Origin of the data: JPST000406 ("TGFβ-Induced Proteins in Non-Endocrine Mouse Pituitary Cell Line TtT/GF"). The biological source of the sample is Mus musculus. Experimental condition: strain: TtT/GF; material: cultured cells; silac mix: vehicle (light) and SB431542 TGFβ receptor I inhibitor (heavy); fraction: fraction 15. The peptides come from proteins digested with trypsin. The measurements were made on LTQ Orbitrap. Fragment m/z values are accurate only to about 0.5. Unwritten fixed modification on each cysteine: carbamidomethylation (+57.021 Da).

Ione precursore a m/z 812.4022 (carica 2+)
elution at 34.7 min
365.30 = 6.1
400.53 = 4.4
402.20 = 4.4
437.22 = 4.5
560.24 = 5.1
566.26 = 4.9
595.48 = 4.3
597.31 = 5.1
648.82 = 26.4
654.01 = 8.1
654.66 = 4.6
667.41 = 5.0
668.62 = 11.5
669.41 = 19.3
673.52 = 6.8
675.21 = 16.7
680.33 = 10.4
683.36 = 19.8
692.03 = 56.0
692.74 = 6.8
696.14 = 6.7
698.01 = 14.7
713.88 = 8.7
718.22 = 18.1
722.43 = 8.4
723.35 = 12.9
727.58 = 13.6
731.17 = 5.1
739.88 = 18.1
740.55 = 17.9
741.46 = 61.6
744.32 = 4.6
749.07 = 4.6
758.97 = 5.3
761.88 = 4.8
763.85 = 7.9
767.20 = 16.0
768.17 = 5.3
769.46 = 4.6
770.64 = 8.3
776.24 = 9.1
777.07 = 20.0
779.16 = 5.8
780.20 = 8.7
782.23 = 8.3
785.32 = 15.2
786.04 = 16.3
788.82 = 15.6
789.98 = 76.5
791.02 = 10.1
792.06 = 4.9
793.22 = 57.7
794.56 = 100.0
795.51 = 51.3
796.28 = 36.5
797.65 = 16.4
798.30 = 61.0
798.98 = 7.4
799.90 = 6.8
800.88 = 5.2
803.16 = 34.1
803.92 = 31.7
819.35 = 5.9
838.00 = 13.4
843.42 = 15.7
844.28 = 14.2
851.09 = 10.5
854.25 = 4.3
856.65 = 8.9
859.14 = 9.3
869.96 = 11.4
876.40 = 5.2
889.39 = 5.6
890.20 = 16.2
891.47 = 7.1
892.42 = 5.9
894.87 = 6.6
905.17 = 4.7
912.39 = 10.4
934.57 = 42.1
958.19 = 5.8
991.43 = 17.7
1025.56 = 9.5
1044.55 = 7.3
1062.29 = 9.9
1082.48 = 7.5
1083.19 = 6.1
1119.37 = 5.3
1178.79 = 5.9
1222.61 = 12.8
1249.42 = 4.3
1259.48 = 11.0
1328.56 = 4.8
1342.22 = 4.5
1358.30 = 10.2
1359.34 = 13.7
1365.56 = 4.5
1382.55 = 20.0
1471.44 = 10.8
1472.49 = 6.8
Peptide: LQCCATATHTDVLK(+6) (0.99)
PTMs: a heavy SILAC label on K14
Calculated monoisotopic mass: 1622.7852 Da
Precursor mass error: +2.9 ppm
From protein: Nucleolar protein 6 (Nol6, Q8R5K4)
Species: Mus musculus
Observed mass: 1622.790 Da
Labelled peaks: 365.30 [y3]; 718.22 [y6]; 819.35 [y7]; 890.20 [y8]; 991.43 [y9]; 1062.29 [y10]; 1222.61 [y11]; 1382.55 [y12]; 692.03 [y12(2+)]; 402.20 [b3]; 1259.48 [b11]; 1358.30 [b12]; 1471.44 [b13]; 1044.55 [y10-H2O]; 1365.56 [y12-NH3]; 803.16 [parent-H2O(2+)]; 1472.49 [b13 isotope]